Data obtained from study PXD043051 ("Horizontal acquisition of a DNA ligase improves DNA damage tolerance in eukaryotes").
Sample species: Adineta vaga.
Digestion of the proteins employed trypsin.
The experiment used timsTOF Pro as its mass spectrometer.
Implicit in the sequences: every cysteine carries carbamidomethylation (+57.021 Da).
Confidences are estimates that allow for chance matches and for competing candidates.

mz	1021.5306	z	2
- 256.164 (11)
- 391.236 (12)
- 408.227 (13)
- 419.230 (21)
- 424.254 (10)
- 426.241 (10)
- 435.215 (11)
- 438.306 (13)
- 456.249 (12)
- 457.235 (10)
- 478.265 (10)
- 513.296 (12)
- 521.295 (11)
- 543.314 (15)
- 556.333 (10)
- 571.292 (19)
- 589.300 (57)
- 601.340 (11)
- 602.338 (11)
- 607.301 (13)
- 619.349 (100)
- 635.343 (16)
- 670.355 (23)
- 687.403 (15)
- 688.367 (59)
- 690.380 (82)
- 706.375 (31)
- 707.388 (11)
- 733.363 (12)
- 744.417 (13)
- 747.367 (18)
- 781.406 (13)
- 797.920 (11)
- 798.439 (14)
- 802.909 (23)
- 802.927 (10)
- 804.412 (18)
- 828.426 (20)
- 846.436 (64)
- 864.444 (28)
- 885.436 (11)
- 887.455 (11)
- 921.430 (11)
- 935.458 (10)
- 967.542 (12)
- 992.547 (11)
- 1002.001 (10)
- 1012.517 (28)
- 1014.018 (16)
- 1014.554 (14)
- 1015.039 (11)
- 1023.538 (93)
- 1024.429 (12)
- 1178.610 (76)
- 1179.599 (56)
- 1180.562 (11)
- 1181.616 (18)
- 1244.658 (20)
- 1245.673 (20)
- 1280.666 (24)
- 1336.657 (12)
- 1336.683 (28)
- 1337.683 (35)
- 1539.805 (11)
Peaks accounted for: 256.164 b3+, 419.230 b4+, 589.300 b6-H2O+, 601.340 y5-H2O+, 607.301 b6+, 619.349 y5+, 688.367 b7-H2O+, 690.380 y6+, 706.375 b7+, 846.436 b9-H2O+, 864.444 b9+, 885.436 y16-NH3++, 1012.517 parent-H2O++, 1178.610 y10+, 1336.683 y12+, 1337.683 y12+ isotope
Rank 1: ALAYSTVGTPDYIAPEVFK - 0.90
Formula: C96H144N20O29
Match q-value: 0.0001
Observed mass: 2041.047 Da
Residues the ladder does not order: A1-A3, S5-T6, G8-T9, P10-I13, P15-K19